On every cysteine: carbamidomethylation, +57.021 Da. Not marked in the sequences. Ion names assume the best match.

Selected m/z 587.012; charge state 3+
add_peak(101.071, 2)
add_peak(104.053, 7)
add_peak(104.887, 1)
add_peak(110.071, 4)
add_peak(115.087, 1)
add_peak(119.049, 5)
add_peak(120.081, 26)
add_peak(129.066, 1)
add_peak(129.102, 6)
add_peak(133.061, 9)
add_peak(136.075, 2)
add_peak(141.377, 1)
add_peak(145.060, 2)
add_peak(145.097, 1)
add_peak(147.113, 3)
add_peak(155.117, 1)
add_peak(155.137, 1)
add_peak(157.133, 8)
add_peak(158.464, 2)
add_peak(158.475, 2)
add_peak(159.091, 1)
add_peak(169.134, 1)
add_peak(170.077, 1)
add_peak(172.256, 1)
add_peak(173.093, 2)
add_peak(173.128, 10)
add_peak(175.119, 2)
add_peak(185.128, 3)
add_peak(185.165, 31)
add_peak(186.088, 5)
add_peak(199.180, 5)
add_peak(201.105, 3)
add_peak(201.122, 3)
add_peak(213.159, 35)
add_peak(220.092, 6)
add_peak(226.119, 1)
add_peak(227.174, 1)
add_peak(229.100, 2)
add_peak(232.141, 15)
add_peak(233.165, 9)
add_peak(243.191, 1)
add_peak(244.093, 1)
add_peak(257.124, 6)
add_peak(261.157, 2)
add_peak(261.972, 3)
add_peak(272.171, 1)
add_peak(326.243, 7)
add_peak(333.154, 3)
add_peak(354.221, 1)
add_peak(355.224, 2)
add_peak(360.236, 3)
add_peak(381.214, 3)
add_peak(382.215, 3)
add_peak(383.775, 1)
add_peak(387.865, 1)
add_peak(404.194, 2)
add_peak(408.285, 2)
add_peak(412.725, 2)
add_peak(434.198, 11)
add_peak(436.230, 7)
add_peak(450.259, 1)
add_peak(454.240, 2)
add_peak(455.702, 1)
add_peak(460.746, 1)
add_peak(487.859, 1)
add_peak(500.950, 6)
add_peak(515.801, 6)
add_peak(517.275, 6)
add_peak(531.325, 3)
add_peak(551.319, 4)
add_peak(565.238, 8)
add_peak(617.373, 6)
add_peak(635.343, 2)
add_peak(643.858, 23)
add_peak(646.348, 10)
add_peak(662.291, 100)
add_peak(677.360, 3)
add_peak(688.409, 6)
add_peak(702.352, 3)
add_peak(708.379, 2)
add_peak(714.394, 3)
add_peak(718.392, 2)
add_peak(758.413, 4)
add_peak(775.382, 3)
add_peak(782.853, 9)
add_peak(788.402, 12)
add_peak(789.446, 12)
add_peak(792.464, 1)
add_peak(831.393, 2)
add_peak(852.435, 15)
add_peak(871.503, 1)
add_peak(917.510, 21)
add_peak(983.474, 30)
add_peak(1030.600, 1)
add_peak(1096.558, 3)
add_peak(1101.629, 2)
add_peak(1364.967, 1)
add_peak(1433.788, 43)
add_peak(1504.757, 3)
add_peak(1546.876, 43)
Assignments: 175.12 y1 +R, 232.14 y2 +G, 360.24 y3 +K, 617.37 y6 +GTV, 688.41 y7 +A, 789.45 y8 +T, 917.51 y9 +Q, 1030.60 y10 +I, 515.80 y10^2, 1101.63 y11 +A, 551.32 y11^2, 643.86 y13^2 +GQ, 1433.79 y14 +F, 1546.88 y15 +L, 213.16 b2 +VL, 326.24 b3 +L, 272.17 y5-NH3^2, 450.26 y9-H2O^2, 635.34 y13-NH3^2, 708.38 y14-H2O^2, 185.17 a2, 129.07 AG internal, 145.10 TA-CO internal, 157.13 AI-CO internal, 173.09 TA internal, 173.13 TV-CO internal, 185.13 AI internal, 186.09 GQ internal, 199.18 LL-CO internal, 201.12 TV internal, 227.17 LL internal, 233.17 LF-CO internal, 257.12 GQA internal, 261.16 LF internal, 333.15 FGQ internal, 404.19 FGQA internal, 101.07 imm Q, 120.08 imm F
Interpretation: VLLFGQAIQTAGTVKGR (prob. 99%)
PTMs: none | Elemental formula: C79H135N23O22 | Monoisotopic mass: 1758.0152 Da | Explained intensity: 51% | Backbone bonds with an ion: 12 of 16 | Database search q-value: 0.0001 | Neutral mass: 1758.014 Da | Order not shown by the fragments: V1-L2, G5-Q6, G12-V14

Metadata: Organism of origin: Escherichia coli. Conditions of this sample: strain: chi1488 (minicell-producing); material: minicells (cell poles); extract: anti-GFP pull-down of MS2-GFP-bound RNA, on-bead tryptic digest. Proteins were digested with trypsin. The data come from Q Exactive Plus. Fragments with a clear isotope pattern were recalculated as singly charged ions.